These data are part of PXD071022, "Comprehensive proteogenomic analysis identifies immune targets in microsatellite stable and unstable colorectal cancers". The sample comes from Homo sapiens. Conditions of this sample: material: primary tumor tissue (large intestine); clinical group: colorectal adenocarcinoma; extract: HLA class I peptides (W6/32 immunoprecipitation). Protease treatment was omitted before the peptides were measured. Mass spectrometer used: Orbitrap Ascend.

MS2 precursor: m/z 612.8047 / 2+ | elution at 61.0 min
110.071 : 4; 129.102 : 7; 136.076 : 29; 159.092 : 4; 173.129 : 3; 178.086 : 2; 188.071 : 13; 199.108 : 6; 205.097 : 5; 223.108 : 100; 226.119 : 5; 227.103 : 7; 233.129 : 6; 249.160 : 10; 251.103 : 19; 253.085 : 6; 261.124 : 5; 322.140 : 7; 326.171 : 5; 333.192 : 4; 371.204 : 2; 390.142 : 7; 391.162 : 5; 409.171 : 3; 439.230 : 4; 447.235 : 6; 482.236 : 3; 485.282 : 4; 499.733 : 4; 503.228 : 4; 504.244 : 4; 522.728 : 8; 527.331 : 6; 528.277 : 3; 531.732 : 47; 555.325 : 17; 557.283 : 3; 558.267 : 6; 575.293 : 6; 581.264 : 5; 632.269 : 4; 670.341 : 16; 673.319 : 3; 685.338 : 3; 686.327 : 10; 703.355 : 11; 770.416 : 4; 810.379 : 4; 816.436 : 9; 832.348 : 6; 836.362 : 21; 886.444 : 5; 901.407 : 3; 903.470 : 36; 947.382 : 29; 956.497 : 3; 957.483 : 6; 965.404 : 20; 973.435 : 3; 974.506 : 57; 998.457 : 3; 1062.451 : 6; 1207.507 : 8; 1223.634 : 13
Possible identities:
- SYASLQQNKW	99%
Mods: none
Elemental formula: C55H81N15O17
Monoisotopic mass: 1223.5935 Da
Precursor error: +1.1 ppm
Intensity explained: 50%
Bonds covered: 8 of 9
Protein's organism: Homo sapiens
Neutral mass: 1223.595 Da
Ions assigned: y1 = 205.10 | y2 = 333.19 | y3 = 447.24 | y4 = 575.29 | y5 = 703.36 | y6 = 816.44 | y7 = 903.47 | y8 = 974.51 | b2 = 251.10 | b3 = 322.14 | b4 = 409.17 | y4-H2O = 557.28 | y4-NH3 = 558.27 | y5-NH3 = 686.33 | y7-NH3 = 886.44 | y8-H2O = 956.50 | y8-NH3 = 957.48 | b4-H2O = 391.16 | b5-H2O = 504.24 | a2 = 223.11 | internal QNK = 371.20 | imm(Y) = 136.08 | imm(W) = 159.09
Probably co-isolated: YPEGFEIHSM(ox) (2+, m/z 613.26): y2 = 253.09 | b2 = 261.12 | y3 = 390.14 | y4 = 503.23 | y5 = 632.27 | y7 = 836.36 | y8 = 965.40 | y9 = 1062.45